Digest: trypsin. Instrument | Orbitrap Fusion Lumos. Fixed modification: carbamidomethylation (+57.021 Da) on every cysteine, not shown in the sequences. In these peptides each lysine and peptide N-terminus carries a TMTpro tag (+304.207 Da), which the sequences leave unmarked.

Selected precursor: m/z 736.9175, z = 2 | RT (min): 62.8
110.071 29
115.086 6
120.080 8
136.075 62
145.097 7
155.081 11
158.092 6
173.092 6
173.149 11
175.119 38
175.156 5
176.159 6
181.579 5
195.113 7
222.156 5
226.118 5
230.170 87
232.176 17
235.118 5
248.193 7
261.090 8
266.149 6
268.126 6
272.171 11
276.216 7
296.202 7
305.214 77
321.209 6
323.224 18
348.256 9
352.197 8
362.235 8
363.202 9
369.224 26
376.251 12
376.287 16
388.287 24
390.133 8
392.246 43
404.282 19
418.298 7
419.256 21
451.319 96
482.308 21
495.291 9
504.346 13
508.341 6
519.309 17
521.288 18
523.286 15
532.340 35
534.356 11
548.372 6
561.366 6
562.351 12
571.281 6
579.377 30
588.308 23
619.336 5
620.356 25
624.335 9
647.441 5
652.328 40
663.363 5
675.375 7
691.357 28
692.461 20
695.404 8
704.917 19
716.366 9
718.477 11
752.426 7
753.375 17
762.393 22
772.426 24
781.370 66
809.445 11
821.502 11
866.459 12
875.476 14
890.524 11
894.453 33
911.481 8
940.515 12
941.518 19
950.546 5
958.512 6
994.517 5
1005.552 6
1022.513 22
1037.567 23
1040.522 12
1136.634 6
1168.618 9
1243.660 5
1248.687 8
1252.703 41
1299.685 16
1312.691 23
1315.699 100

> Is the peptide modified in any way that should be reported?
No reportable modification.

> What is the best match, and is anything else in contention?
SMEELQK
Reliability: 99%

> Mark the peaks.
451.319 y1 +K | 579.377 y2 +Q | 692.461 y3 +L | 821.502 y4 +E | 950.546 y5 +E | 392.246 b1 +S | 523.286 b2 +M | 652.328 b3 +E | 781.370 b4 +E | 894.453 b5 +L | 1022.513 b6 +Q | 561.366 y2-H2O | 562.351 y2-NH3 | 495.291 a2 | 624.335 a3 | 753.375 a4 | 866.459 a5 | 994.517 a6 | 390.133 internal MEE | 305.214 cleaved tag

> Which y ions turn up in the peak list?
y1, y2, y3, y4 and y5.

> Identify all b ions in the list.
b1, b2, b3, b4, b5 and b6.